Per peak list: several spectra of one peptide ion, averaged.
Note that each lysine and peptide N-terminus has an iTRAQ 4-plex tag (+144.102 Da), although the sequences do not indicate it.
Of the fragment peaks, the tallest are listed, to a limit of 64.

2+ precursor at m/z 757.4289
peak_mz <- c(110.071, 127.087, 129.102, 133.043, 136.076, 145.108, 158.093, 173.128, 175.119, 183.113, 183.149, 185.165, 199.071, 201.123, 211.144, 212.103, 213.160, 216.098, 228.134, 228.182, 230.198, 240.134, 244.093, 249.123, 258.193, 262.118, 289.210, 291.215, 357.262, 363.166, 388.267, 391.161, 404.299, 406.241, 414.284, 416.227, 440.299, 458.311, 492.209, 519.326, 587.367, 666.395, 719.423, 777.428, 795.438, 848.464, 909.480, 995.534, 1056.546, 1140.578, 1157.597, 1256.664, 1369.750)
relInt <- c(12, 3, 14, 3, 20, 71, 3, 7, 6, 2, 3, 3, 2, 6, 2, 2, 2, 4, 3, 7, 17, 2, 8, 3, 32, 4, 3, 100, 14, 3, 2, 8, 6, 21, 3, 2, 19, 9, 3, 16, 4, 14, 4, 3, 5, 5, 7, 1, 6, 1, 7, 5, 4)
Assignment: IVTFNEFLDK
Chance of being right: 99%
Not ruled out: none
Explained intensity: 79%
Backbone bonds with an ion: 9 of 9
Residues whose order the peaks leave open: none
Explained peaks: 291.215 = y1 | 406.241 = y2 | 519.326 = y3 | 666.395 = y4 | 795.438 = y5 | 909.480 = y6 | 1056.546 = y7 | 1157.597 = y8 | 1256.664 = y9 | 258.193 = b1 | 357.262 = b2 | 458.311 = b3 | 719.423 = b5 | 848.464 = b6 | 995.534 = b7 | 777.428 = y5-H2O | 1140.578 = y8-NH3 | 440.299 = b3-H2O | 587.367 = b4-H2O | 230.198 = a1 | 173.128 = int VT-CO | 183.113 = int VT-H2O | 201.123 = int VT | 216.098 = int NE-CO | 244.093 = int NE | 249.123 = int TF | 262.118 = int FN | 363.166 = int TFN | 391.161 = int FNE | 492.209 = int TFNE | 145.108 = intact tag

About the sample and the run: Sample species: Plasmodium falciparum. Fragmentation was done with HCD.